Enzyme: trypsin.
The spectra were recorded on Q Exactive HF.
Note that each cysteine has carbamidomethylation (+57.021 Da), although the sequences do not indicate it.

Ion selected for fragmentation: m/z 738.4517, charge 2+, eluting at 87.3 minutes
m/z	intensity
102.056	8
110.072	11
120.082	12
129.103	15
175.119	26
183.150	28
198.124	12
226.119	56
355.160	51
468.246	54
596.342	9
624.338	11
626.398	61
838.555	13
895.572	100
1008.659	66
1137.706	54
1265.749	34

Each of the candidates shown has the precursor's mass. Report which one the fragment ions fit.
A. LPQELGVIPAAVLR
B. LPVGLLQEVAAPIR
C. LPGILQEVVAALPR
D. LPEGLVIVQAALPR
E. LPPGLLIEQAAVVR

Best fit: A
Matched b and y ions stand at 8 for A, 3 for B, 3 for C, 2 for D and 2 for E.

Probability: 99%
Peak assignments: 102.056 (E immonium); 175.119 (y1); 183.150 (a2); 198.124 (int(PQ-28)); 226.119 (int(PQ)); 355.160 (int(PQE)); 468.246 (b4); 624.338 (int(PQELGV)); 626.398 (y6); 838.555 (y8); 895.572 (y9); 1008.659 (y10); 1137.706 (y11); 1265.749 (y12)